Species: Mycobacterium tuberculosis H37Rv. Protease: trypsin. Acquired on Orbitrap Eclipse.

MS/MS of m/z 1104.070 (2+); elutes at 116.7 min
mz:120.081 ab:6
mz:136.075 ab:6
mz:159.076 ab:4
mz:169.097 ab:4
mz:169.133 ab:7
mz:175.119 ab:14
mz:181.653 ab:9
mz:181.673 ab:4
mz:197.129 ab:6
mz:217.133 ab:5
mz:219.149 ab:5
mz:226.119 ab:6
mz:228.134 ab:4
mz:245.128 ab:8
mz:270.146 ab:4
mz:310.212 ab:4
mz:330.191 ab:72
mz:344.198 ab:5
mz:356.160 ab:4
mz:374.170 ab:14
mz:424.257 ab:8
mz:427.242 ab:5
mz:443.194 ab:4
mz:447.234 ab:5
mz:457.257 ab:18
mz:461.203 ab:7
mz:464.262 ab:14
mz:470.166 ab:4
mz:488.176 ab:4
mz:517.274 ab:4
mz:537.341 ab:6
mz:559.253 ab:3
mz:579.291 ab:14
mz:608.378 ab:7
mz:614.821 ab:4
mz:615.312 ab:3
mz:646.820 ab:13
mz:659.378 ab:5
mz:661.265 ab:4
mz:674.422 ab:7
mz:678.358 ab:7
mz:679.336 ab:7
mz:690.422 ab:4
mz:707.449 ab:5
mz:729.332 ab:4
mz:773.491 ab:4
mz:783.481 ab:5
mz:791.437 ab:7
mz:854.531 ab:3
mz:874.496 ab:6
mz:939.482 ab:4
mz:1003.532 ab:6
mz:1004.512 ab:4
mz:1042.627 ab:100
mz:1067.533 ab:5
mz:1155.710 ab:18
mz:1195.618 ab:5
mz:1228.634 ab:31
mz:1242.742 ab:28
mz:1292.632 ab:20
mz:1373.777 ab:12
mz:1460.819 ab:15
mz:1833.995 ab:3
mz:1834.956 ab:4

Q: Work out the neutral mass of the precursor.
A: 2206.125 Da, i.e. (m/z − 1.00728) × 2.

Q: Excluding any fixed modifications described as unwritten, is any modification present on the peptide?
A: Modifications to report: none.

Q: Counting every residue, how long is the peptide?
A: 21 amino acid residues.

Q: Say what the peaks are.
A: 175.119 (y1 +R) | 674.422 (y6) | 773.491 (y7 +V) | 1042.627 (y10 +PAT) | 1155.710 (y11 +L) | 1242.742 (y12 +S) | 1373.777 (y13 +M) | 1460.819 (y14 +S) | 1833.995 (y17 +PFE) | 159.076 (b2 +SA) | 374.170 (b4 +NT) | 356.160 (b4-H2O) | 729.332 (b7-H2O) | 245.128 (a3) | 270.146 (internal-PAT) | 461.203 (internal-PFES) | 120.081 (immonium F)

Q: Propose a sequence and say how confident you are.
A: SANTPFESMSLPATVTATLLR (confident, 99%)